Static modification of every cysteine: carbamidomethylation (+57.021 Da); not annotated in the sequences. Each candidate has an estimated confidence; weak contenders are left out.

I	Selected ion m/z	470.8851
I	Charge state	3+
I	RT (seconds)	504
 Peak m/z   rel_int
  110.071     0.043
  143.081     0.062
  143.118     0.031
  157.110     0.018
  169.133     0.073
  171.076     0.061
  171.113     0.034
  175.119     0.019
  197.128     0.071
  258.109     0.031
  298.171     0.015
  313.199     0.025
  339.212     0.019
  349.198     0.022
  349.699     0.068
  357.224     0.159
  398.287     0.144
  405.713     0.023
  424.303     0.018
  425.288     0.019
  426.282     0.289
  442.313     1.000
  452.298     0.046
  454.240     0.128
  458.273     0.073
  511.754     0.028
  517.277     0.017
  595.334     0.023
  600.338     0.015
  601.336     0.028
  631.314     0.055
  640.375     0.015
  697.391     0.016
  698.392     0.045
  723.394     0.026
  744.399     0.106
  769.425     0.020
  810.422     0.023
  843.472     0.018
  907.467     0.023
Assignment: (+26.02)-SGSMDPSGAHPSVR - 85%; or something unlisted - 15%
Modifications: an acetaldehyde adduct on the N-terminus
Calculated monoisotopic mass: 1409.6358 Da
Precursor mass error: -1.6 ppm
Matched intensity: 20%
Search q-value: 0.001
Protein match: KH domain-containing, RNA-binding, signal transduction-associated protein 1 (KHDRBS1, Q07666)
Species: Homo sapiens
Order not fixed by the main ion series: S1-G2, G8-A9, P11-V13
Interpreted peaks:
mz,ion
110.071,immonium H
143.081,a2
157.110,y1-H2O
171.076,b2
175.119,y1
258.109,b3
298.171,y5++
405.713,y8++
454.240,y9++
458.273,y4
511.754,y10++
595.334,y5
723.394,y7
810.422,y8
907.467,y9

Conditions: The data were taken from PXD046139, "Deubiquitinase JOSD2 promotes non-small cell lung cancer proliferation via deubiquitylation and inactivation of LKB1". Sample from Homo sapiens. Protease for the digest: trypsin. Fragmentation was carried out by HCD, with Q Exactive Plus as the instrument.